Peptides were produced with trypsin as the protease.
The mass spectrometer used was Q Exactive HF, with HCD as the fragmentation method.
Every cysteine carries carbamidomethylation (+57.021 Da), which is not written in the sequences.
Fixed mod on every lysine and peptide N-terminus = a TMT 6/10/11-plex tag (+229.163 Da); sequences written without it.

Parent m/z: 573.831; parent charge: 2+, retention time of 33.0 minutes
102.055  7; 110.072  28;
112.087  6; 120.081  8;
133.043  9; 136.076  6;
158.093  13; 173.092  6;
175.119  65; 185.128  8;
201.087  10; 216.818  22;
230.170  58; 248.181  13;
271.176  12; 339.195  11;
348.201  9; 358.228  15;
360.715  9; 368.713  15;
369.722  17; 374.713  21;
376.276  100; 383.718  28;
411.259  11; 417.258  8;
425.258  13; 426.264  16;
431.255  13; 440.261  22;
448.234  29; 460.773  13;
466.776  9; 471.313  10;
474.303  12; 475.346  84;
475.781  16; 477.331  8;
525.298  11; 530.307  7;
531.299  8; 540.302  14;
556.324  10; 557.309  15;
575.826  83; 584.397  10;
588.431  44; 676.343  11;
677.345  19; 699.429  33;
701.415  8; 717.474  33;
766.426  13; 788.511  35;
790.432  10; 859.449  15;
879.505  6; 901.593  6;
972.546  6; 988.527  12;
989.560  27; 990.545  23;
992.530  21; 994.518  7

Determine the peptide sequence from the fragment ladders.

Precursor m/z 573.831 at 2+ works out to 1145.647 Da neutral mass.

Here is the y series, read from the C-terminus and starting from water plus a proton (19.018):
y1 175.119: +156.101 = R
y3 448.234: +273.115 = perhaps C(+57.02) + L/I, or S + W (order unknown)
y5 676.343: +228.109 = perhaps D + L/I, or E + V, or M + P (order unknown)
Remainder from the last y ion to MH+: 470.31 = perhaps L/I + Q, after taking off the terminal +229.16 (order unknown)

b ladder as read from the N-terminus, with a proton (1.007) as the base:
b1 358.228: +357.221 = Q with the terminal +229.16
b2 471.313: +113.085 = L/I
b3 584.397: +113.084 = L/I
b4 699.429: +115.032 = D
b5 859.449: +160.020 = C(+57.02)
b6 972.546: +113.097 = L/I
Delta (MH+ - H2O - last b): 156.10 = R

Peptide matched to the spectrum: QLIDCIR, computed mass 1145.643 Da. Note that the steps do not separate L from I.

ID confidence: secure
Explained peaks: 112.087 (immonium R-NH3), 133.043 (immonium C(cam)), 158.093 (y1-NH3), 175.119 (y1), 230.170 (intact tag), 271.176 (y2-NH3), 358.228 (b1), 448.234 (y3), 471.313 (b2), 584.397 (b3), 676.343 (y5), 699.429 (b4), 859.449 (b5), 972.546 (b6)